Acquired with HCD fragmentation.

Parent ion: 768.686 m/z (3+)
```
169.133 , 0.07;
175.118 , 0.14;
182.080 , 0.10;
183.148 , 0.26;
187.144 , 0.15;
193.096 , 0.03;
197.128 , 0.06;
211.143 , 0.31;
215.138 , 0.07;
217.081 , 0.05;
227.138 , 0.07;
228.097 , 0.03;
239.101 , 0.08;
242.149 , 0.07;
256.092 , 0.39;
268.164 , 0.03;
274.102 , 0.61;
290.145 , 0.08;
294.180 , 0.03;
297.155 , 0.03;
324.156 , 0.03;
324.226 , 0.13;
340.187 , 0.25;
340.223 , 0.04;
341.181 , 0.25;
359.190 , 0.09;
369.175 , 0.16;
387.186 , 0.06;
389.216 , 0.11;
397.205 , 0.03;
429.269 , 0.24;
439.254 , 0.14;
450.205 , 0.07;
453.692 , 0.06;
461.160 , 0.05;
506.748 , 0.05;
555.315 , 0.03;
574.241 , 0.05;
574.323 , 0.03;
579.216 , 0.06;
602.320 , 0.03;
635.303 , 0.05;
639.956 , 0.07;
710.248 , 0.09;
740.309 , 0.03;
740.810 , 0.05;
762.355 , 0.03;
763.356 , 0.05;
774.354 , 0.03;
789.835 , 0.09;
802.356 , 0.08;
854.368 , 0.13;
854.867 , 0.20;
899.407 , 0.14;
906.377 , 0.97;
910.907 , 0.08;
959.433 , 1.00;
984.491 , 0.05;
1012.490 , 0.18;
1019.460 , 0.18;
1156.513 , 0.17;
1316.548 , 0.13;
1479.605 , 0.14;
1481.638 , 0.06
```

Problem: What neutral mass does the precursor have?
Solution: The m/z less the proton mass (1.00728), all multiplied by 3, is 2303.036 Da.

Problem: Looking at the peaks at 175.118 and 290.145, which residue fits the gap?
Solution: A residue mass of 115.027, that of aspartate (D), matches the observed gap of 115.027.

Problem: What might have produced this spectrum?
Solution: GDTLPIEVYC[Carbamidomethyl]HLPVMC[Carbamidomethyl]EDR (almost certain)

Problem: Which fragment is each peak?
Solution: 169.13 int. PV-CO, 175.12 y1, 183.15 int. LP-CO, 187.14 int. TL-CO, 197.13 int. PV, 211.14 int. LP, 215.14 int. TL, 217.08 int. DT, 256.09 b3-H2O, 274.10 b3, 290.15 y2, 324.23 int. LPI, 340.19 int. PIE, 359.19 a4, 369.18 b4-H2O, 387.19 b4, 439.25 int. PIEV, 453.69 y7^2, 461.16 int. YC[Carbamidomethyl]H, 574.24 int. YC[Carbamidomethyl]HL, 579.22 y4, 602.32 int. PIEVY, 740.31 y11^2, 854.37 y13^2, 854.87 y13^2 M+1, 906.38 y7, 910.91 y14^2, 959.43 y15^2, 1019.46 y8, 1156.51 y9, 1316.55 y10, 1479.61 y11